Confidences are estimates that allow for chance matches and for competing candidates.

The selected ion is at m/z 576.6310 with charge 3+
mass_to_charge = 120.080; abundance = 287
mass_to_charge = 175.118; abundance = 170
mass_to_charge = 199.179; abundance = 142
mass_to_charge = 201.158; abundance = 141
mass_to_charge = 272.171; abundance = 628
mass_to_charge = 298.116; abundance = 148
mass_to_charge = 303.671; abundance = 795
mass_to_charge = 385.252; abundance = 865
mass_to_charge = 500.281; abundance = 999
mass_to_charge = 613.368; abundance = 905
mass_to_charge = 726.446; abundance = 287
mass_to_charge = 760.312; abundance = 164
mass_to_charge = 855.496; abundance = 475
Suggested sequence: EWDSELLELLDIPR
P(correct): 99%
Alternatives: n/a
Modifications: none | Elemental formula: C78H122N18O26 | Share of listed intensity explained: 77% | Bonds covered: 8 of 13 | Neutral mass: 1726.871 Da | Order not shown by the fragments: E1-L6
Peak assignments:
175.118 y1 +R
272.171 y2 +P
385.252 y3 +I
500.281 y4 +D
613.368 y5 +L
726.446 y6 +L
855.496 y7 +E
760.312 b6
298.116 b2-H2O

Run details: The sample comes from Burkholderia sp. H5.7(2011). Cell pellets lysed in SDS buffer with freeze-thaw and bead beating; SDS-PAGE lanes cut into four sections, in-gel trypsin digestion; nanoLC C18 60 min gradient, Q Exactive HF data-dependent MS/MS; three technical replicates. The sample: strain: SRS-46; genome: SAMN08567954; material: cells; treatment: uranyl nitrate; dose: 1000 µM uranium; time: 1 day; medium: 4 M medium with 0.04% yeast extract. The digesting enzyme was trypsin.